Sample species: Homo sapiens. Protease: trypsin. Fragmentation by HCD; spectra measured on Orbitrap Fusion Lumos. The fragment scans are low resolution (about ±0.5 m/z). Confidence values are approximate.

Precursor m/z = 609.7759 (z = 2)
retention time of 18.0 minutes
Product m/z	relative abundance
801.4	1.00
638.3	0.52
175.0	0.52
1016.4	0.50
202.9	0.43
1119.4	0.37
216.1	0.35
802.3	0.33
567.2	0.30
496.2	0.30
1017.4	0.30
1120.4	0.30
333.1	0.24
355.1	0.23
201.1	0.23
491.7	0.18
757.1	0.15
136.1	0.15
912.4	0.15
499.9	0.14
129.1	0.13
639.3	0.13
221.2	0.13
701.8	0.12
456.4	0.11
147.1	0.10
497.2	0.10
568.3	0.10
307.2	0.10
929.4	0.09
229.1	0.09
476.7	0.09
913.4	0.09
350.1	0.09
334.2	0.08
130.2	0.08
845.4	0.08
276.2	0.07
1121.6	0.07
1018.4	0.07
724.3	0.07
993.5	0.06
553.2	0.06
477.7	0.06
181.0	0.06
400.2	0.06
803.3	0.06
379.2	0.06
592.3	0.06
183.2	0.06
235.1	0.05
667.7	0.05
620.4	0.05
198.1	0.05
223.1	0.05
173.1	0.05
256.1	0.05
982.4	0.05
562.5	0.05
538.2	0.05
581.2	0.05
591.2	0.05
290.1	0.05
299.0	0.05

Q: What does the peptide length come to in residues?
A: Residues: 11.

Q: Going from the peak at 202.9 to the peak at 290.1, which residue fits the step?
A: The distance between the peaks is 87.2, which fits the residue mass of serine (S), 87.0.

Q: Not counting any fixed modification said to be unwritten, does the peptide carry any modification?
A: No, nothing to report.

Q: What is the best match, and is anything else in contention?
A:
1. VCSQYAAYGEK (prob. 0.99)

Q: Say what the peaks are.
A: 129.1 (y1-H2O+) | 136.1 (Y immonium) | 147.1 (y1+) | 175.0 (a2+) | 202.9 (b2+) | 276.2 (y2+) | 290.1 (b3+) | 333.1 (y3+) | 400.2 (b4-H2O+) | 456.4 (y8-H2O++) | 496.2 (y4+) | 497.2 (y4+ isotope) | 499.9 (y9-H2O++) | 553.2 (a5+) | 567.2 (y5+) | 568.3 (y5+ isotope) | 581.2 (b5+) | 620.4 (y6-H2O+) | 638.3 (y6+) | 639.3 (y6+ isotope) | 801.4 (y7+) | 802.3 (y7+ isotope) | 912.4 (y8-NH3+) | 913.4 (y8-NH3+ isotope) | 929.4 (y8+) | 1016.4 (y9+) | 1017.4 (y9+ isotope) | 1119.4 (y10+) | 1120.4 (y10+ isotope)

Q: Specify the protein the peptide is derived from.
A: Vitamin D-binding protein (GC, P02774), residues 219 to 229.

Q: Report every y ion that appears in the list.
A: y1, y2, y3, y4, y5, y6, y7, y8, y9 and y10.

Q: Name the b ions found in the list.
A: b2, b3 and b5.

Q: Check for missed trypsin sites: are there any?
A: No site was missed.